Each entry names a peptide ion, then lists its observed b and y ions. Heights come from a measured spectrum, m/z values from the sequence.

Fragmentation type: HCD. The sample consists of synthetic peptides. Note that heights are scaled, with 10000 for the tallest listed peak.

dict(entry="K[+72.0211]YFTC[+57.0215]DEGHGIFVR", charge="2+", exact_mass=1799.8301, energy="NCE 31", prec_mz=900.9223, data=[(175.119, 7681, "y1"), (274.187, 1582, "y2"), (364.187, 10000, "b2"), (421.256, 5610, "y3"), (457.746, 247, "y8^2+"), (511.255, 7656, "b3"), (515.259, 90, "y9^2+"), (534.340, 768, "y4"), (591.361, 5840, "y5"), (612.303, 831, "b4"), (728.420, 1924, "y6"), (785.442, 6182, "y7"), (887.360, 38, "b6"), (914.484, 5688, "y8"), (1029.511, 4336, "y9"), (1073.424, 228, "b8"), (1189.542, 736, "y10"), (1267.505, 88, "b10")])

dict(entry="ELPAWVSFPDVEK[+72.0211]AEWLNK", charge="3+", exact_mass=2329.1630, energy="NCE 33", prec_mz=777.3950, data=[(147.113, 8135, "y1"), (243.134, 4102, "b2"), (261.156, 10000, "y2"), (340.187, 887, "b3"), (374.240, 3806, "y3"), (411.224, 2474, "b4"), (560.319, 8296, "y4"), (597.303, 2455, "b5"), (689.362, 5532, "y5"), (696.372, 2064, "b6"), (700.856, 2449, "y11^2+"), (760.399, 9180, "y6"), (930.472, 1296, "b8"), (960.515, 5645, "y7"), (1089.557, 4238, "y8"), (1188.626, 1656, "y9"), (1303.653, 2134, "y10"), (1400.706, 4863, "y11")])

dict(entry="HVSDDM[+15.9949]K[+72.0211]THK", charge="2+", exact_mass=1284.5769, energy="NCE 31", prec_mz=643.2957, data=[(147.113, 482, "y1"), (237.135, 10000, "b2"), (284.172, 1427, "y2"), (324.167, 309, "b3"), (385.219, 584, "y3"), (424.203, 36, "y6^2+"), (439.194, 671, "b4"), (525.232, 145, "y8^2+"), (554.221, 539, "b5"), (570.243, 1115, "b9^2+"), (574.766, 191, "y9^2+"), (585.336, 249, "y4"), (701.256, 244, "b6"), (732.371, 594, "y5"), (847.398, 726, "y6"), (901.372, 244, "b7"), (962.425, 490, "y7"), (1002.420, 408, "b8"), (1049.457, 5273, "y8"), (1139.479, 375, "b9"), (1148.525, 1709, "y9")])

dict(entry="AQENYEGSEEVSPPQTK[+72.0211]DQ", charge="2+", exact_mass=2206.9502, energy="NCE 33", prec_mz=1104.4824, data=[(147.076, 823, "y1"), (200.103, 788, "b2"), (329.146, 760, "b3"), (606.252, 898, "b5"), (788.378, 2386, "y6"), (885.431, 10000, "y7"), (972.463, 1854, "y8")])

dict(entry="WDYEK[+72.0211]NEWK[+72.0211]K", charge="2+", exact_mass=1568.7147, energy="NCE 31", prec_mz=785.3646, data=[(147.113, 8066, "y1"), (302.114, 10000, "b2"), (347.229, 7988, "y2"), (465.177, 1744, "b3"), (488.759, 500, "y6^2+"), (533.308, 5459, "y3"), (553.280, 826, "y7^2+"), (594.219, 1805, "b4"), (634.812, 320, "y8^2+"), (662.351, 2279, "y4"), (692.325, 45, "y9^2+"), (776.394, 5371, "y5"), (794.336, 688, "b5"), (908.378, 315, "b6"), (976.510, 6641, "y6"), (1037.421, 490, "b7"), (1105.552, 4150, "y7"), (1268.616, 3684, "y8"), (1383.643, 2947, "y9"), (1423.616, 58, "b9")])

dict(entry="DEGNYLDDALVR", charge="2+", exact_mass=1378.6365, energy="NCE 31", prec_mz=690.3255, data=[(175.119, 7734, "y1"), (245.077, 5312, "b2"), (274.187, 1139, "y2"), (302.098, 1682, "b3"), (387.271, 730, "y3"), (416.141, 2094, "b4"), (458.309, 3208, "y4"), (482.759, 576, "y8^2+"), (573.336, 4041, "y5"), (579.205, 1129, "b5"), (688.362, 8545, "y6"), (692.289, 177, "b6"), (801.446, 10000, "y7"), (964.510, 6104, "y8"), (993.380, 52, "b9"), (1078.553, 1046, "y9"), (1135.574, 3965, "y10")])

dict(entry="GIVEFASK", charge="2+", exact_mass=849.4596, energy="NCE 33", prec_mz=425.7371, data=[(147.113, 10000, "y1"), (171.113, 3406, "b2"), (234.145, 4202, "y2"), (270.181, 1375, "b3"), (305.182, 2861, "y3"), (452.250, 2581, "y4"), (581.293, 1417, "y5"), (680.361, 1312, "y6"), (704.361, 1044, "b7")])

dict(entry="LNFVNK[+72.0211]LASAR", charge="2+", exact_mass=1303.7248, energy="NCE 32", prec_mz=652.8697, data=[(175.119, 1675, "y1"), (228.134, 10000, "b2"), (246.156, 708, "y2"), (333.188, 2627, "y3"), (359.216, 130, "y6^2+"), (375.203, 3943, "b3"), (394.719, 7, "b6^2+"), (404.225, 3401, "y4"), (416.238, 361, "y7^2+"), (451.261, 42, "b7^2+"), (465.772, 207, "y8^2+"), (474.271, 428, "b4"), (517.309, 3997, "y5"), (530.295, 9, "b9^2+"), (539.306, 268, "y9^2+"), (588.314, 213, "b5"), (596.328, 63, "y10^2+"), (717.425, 2242, "y6"), (788.430, 228, "b6"), (831.468, 8892, "y7"), (901.514, 52, "b7"), (930.537, 4519, "y8"), (972.551, 6, "b8"), (1059.583, 111, "b9"), (1077.605, 3345, "y9"), (1191.648, 658, "y10")])

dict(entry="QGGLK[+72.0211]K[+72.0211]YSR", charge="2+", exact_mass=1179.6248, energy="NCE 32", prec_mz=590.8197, data=[(175.119, 7275, "y1"), (186.087, 1798, "b2"), (243.109, 999, "b3"), (262.151, 5264, "y2"), (356.193, 2998, "b4"), (413.227, 3306, "y5^2+"), (425.214, 7559, "y3"), (469.769, 581, "y6^2+"), (498.280, 173, "y7^2+"), (503.764, 103, "b8^2+"), (526.790, 515, "y8^2+"), (625.330, 10000, "y4"), (825.446, 6279, "y5"), (919.488, 405, "b7"), (938.531, 122, "y6"), (995.552, 2993, "y7"), (1052.573, 1235, "y8")])

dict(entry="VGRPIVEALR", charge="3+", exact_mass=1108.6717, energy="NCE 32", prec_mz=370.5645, data=[(144.605, 9, "y2^2+"), (157.097, 754, "b2"), (175.119, 3157, "y1"), (180.124, 104, "y3^2+"), (205.629, 64, "b4^2+"), (244.645, 30, "y4^2+"), (262.171, 500, "b5^2+"), (288.203, 1151, "y2"), (294.179, 157, "y5^2+"), (311.705, 218, "b6^2+"), (313.198, 741, "b3"), (359.240, 4265, "y3"), (376.227, 182, "b7^2+"), (399.248, 284, "y7^2+"), (410.251, 188, "b4"), (477.298, 461, "y8^2+"), (488.283, 7466, "y4"), (505.809, 10000, "y9^2+"), (523.335, 5938, "b5"), (587.351, 1509, "y5"), (622.404, 1731, "b6"), (700.435, 99, "y6"), (751.446, 225, "b7"), (797.488, 712, "y7"), (822.483, 36, "b8")])

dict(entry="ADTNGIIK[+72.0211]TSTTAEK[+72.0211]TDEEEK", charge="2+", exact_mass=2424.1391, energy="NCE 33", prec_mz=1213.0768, data=[(147.113, 1801, "y1"), (459.183, 5664, "b5"), (534.241, 3625, "y4"), (572.267, 3030, "b6"), (649.268, 3506, "y5"), (750.315, 4436, "y6"), (950.431, 4199, "y7"), (1079.474, 4216, "y8"), (1150.511, 6968, "y9"), (1352.606, 3196, "y11"), (1439.638, 5806, "y12"), (1540.686, 10000, "y13"), (1740.802, 6304, "y14"), (1853.886, 5269, "y15")])

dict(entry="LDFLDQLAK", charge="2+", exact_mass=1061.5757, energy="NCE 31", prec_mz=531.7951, data=[(147.113, 4001, "y1"), (218.150, 2484, "y2"), (229.118, 5957, "b2"), (230.150, 199, "y4^2+"), (331.234, 2156, "y3"), (344.205, 133, "y6^2+"), (376.187, 3171, "b3"), (459.293, 1170, "y4"), (574.320, 7036, "y5"), (687.404, 5103, "y6"), (732.356, 1392, "b6"), (834.472, 10000, "y7"), (949.499, 5796, "y8")])

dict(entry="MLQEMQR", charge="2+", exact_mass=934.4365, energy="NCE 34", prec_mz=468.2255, data=[(175.119, 2705, "y1"), (245.132, 865, "b2"), (303.178, 986, "y2"), (346.163, 57, "y5^2+"), (373.190, 182, "b3"), (434.218, 2695, "y3"), (502.233, 83, "b4"), (563.261, 4849, "y4"), (691.319, 10000, "y5"), (804.403, 3757, "y6")])